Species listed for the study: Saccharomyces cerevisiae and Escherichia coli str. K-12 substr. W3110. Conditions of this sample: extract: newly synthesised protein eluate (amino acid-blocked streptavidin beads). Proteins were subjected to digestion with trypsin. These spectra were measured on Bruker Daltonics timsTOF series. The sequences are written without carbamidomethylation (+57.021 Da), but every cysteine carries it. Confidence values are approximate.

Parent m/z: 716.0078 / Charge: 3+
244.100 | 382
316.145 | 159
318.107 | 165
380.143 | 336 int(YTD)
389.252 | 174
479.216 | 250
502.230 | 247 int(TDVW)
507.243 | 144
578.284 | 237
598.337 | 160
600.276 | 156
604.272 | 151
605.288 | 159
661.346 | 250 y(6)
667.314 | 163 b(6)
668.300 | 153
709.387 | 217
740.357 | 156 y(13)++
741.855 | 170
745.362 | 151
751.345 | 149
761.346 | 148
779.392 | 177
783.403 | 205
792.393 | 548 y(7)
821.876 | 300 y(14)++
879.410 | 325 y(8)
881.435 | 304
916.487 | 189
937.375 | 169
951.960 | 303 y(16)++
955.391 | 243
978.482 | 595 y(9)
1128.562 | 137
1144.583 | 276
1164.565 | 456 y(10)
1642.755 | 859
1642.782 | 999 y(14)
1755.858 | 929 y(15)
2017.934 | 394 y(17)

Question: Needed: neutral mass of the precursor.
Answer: Applying (m/z − 1.00728) × 3 yields 2145.002 Da.

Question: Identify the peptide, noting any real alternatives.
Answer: GADFIYTDVWVSMGEAKEK
Probability: 99%